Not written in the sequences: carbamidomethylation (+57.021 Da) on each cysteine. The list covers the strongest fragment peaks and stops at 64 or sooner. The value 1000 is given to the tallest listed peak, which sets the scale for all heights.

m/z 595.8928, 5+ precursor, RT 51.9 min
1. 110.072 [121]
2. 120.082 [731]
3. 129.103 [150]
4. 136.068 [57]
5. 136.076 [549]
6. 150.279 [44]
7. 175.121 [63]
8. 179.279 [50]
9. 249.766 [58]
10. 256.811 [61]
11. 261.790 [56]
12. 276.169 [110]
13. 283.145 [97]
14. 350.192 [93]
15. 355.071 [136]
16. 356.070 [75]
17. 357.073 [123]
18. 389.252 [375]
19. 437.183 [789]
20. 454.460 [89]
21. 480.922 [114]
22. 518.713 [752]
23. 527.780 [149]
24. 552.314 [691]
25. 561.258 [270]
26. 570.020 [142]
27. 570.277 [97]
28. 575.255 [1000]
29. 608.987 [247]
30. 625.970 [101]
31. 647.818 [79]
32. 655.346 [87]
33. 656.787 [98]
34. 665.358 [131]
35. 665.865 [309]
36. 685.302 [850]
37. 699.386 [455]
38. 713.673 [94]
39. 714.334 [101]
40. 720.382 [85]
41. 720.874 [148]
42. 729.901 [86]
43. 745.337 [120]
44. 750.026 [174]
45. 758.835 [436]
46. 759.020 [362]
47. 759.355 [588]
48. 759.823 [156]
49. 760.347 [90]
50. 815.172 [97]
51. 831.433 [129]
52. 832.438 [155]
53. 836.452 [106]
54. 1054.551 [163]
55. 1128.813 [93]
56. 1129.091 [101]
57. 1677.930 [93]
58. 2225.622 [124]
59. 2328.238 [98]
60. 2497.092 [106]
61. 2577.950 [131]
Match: MAGQSREDYIYGFQFKAFHFYLTR (very strong, 99%)
PTMs: none
Chemical formula: C140H195N35O36S
Explained intensity: 35%
Protein match: Ecto-ADP-ribosyltransferase 3 (ART3, Q13508)
Marked peaks: [(110.072, "imm(H)"), (120.082, "imm(F)"), (136.076, "imm(Y)"), (175.121, "y1"), (276.169, "y2"), (350.192, "y5++"), (389.252, "y3"), (527.780, "y8++"), (552.314, "y4"), (608.987, "y14+++"), (665.358, "y10++"), (699.386, "y5"), (720.382, "y11-H2O++"), (720.874, "y11-NH3++"), (759.823, "b13++"), (760.347, "b7"), (831.433, "y13++"), (836.452, "y6"), (1054.551, "y8")]

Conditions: The specimen is from Homo sapiens. The peptides come from proteins digested with trypsin. Which fragmentation method? HCD.